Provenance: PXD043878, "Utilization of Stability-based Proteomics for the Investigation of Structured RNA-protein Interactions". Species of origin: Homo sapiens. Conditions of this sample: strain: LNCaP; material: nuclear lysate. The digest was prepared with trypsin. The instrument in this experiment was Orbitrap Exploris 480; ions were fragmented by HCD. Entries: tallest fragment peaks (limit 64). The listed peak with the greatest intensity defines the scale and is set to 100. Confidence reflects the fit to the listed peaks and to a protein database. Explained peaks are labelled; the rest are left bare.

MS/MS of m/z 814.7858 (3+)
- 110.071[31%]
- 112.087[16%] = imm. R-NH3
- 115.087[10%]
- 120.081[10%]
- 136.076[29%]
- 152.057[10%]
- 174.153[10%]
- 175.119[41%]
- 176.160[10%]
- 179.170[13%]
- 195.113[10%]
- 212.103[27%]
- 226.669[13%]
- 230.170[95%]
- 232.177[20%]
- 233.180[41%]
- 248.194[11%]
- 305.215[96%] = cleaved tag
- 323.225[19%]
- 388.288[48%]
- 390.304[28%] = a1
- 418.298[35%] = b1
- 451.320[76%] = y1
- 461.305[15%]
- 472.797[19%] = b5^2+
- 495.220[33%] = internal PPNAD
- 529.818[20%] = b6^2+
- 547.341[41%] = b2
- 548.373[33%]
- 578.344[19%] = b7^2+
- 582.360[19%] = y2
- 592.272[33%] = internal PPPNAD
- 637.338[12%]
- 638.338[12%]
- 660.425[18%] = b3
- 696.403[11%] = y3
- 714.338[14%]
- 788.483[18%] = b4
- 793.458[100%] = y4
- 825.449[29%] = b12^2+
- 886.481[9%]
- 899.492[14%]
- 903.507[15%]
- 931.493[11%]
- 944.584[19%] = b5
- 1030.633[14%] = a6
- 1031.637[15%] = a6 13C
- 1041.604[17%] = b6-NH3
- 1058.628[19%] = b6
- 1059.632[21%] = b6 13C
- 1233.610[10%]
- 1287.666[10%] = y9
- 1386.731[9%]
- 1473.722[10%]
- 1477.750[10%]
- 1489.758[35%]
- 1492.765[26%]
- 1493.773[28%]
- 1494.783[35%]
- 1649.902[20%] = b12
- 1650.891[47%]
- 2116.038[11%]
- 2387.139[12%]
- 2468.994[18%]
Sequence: [TMTpro]-IELQRNPPPNADPNMK[TMTpro]
Confidence: 0.99
Modified residues: a TMTpro tag on the N-terminus and a TMTpro tag on K16 | Chemical formula: C94[13C]14H178N26[15N]4O31S | Intensity explained: 47% | Cleavages seen: 11 of 15 | From protein: Far upstream element-binding protein 1 (FUBP1, Q96AE4) | Taxon: Homo sapiens | Order not fixed by the main ion series: P8-D12